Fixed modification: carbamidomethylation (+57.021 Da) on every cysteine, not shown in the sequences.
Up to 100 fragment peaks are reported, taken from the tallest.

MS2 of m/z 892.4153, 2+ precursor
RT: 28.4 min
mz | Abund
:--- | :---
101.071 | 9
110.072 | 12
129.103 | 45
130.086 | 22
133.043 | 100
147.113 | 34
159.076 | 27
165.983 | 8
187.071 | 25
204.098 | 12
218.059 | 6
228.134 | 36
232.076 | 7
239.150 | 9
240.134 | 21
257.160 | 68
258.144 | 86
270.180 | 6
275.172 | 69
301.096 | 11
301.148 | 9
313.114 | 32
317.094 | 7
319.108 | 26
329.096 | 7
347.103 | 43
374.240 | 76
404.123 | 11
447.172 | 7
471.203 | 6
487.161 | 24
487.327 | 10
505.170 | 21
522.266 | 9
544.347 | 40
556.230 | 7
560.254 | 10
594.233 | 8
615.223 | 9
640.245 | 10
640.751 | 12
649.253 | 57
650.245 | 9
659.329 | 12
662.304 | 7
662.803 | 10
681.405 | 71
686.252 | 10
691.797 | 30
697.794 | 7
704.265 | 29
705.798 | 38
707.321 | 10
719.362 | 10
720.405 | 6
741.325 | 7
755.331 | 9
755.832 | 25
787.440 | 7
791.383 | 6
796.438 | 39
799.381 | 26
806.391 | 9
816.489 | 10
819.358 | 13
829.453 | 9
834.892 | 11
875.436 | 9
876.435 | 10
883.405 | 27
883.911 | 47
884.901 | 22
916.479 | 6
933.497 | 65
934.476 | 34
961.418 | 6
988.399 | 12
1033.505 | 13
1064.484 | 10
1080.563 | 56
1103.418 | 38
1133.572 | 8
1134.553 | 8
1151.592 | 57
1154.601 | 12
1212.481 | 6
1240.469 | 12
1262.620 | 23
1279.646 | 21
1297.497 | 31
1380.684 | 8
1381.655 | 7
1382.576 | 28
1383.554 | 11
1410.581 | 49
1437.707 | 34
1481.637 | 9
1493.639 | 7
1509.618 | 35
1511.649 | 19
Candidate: DACGTQAFHDHGIVQK
Match confidence: 99%
Formula: C75H114N24O25S
From protein: Delta-aminolevulinic acid dehydratase (hemB, A0AAP3YBU9)
Location: 86-101
Taxon: Bacillus amyloliquefaciens
Measured neutral mass: 1782.816 Da
Annotation:
101.07  Imm-Q
110.07  Imm-H
129.10  y1-H2O
130.09  y1-NH3
133.04  Imm-C(cam)
147.11  y1
159.08  a2
187.07  b2
218.06  internal-CG
228.13  internal-VQ
232.08  internal-AC
257.16  y2-H2O
258.14  y2-NH3
270.18  internal-GIV
275.17  y2
301.15  internal-TQA
319.11  a3
329.10  b3-H2O
347.10  b3
374.24  y3
404.12  b4
447.17  internal-HDHG
487.16  b5-H2O
487.33  y4
505.17  b5
544.35  y5
615.22  b6-H2O
640.25  b12-H2O(2+)
640.75  b12-NH3(2+)
649.25  b12(2+)
681.41  y6
686.25  b7-H2O
704.27  b7
705.80  b13(2+)
719.36  y13(2+)
755.33  b14(2+)
796.44  y7
799.38  y14(2+)
819.36  b15(2+)
834.89  y15(2+)
883.41  precursor-H2O(2+)
883.91  precursor-NH3(2+)
933.50  y8
988.40  b9
1080.56  y9
1103.42  b10
1133.57  y10-H2O
1134.55  y10-NH3
1151.59  y10
1212.48  a11
1240.47  b11
1262.62  y11-NH3
1279.65  y11
1297.50  b12
1380.68  y12
1410.58  b13
1437.71  y13

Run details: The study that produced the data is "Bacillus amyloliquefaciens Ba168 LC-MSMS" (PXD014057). Sample organism: Bacillus amyloliquefaciens. Digestion enzyme: trypsin. Data were collected on Q Exactive.